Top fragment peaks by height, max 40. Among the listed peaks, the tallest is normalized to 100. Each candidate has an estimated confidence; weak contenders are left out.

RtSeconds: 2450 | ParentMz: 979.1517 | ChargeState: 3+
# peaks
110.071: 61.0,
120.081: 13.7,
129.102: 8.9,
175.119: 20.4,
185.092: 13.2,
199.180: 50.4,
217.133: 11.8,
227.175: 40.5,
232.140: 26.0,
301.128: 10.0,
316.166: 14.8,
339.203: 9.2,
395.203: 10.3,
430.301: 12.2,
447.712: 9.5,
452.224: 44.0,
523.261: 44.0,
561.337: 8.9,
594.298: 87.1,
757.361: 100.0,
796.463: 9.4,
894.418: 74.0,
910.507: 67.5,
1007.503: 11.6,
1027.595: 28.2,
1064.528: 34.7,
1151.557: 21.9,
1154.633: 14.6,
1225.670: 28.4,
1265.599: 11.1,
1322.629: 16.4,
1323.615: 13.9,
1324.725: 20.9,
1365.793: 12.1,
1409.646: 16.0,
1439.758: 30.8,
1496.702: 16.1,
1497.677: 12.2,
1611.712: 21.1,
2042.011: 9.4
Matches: {"LLLDNRANPFAVDSSGNSGLHYAAGYGR": "99%"}
Modified residues: none
Formula: C128H195N39O41
Monoisotopic mass: 2934.4373 Da
Matched intensity: 86%
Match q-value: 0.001
Measured neutral mass: 2934.433 Da
Order not fixed by the main ion series: L3-A7, P9-F10
Assigned peaks:
  110.071 immonium H
  120.081 immonium F
  175.119 y(1)
  199.180 a(2)
  227.175 b(2)
  232.140 y(2)
  301.128 internal HY
  316.166 internal PFA
  395.203 y(3)
  447.712 y(8)++
  452.224 y(4)
  523.261 y(5)
  594.298 y(6)
  757.361 y(7)
  796.463 b(7)
  894.418 y(8)
  910.507 b(8)
  1007.503 y(9)
  1064.528 y(10)
  1151.557 y(11)
  1154.633 b(10)
  1225.670 b(11)
  1265.599 y(12)
  1322.629 y(13)
  1324.725 b(12)
  1409.646 y(14)
  1439.758 b(13)
  1611.712 y(16)
  2042.011 b(20)

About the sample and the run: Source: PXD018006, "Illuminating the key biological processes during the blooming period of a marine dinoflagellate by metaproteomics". The biological source of the sample is Prorocentrum donghaiense. Experimental condition: material: cells (field phytoplankton); setting: coastal sea, dinoflagellate bloom area; extract: tryptic peptides, high-pH reversed-phase fraction. Proteolysis was carried out with trypsin. The measurements used Q Exactive HF as the mass spectrometer and HCD for fragmentation.